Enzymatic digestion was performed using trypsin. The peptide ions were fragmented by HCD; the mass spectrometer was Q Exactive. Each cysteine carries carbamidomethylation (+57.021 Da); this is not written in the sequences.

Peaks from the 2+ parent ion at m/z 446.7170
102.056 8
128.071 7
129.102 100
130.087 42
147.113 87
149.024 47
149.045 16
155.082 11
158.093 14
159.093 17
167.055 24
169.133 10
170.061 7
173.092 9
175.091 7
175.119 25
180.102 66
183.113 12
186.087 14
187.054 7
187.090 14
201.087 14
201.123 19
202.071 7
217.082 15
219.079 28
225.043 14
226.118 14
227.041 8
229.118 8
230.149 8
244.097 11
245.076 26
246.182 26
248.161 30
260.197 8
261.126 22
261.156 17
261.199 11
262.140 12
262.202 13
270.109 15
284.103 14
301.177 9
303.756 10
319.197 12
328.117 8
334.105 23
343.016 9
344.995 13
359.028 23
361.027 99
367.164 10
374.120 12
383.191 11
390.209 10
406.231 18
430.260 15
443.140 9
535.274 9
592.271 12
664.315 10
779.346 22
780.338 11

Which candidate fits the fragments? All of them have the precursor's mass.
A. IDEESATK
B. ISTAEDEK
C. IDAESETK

Answer: A

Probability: 99%
What each peak is: 102.056 is Imm-E, 129.102 is y1-H2O, 130.087 is y1-NH3, 147.113 is y1, 201.123 is a2, 229.118 is b2, 230.149 is y2-H2O, 248.161 is y2, 319.197 is y3, 374.120 is int(DEE), 406.231 is y4, 535.274 is y5, 664.315 is y6, 779.346 is y7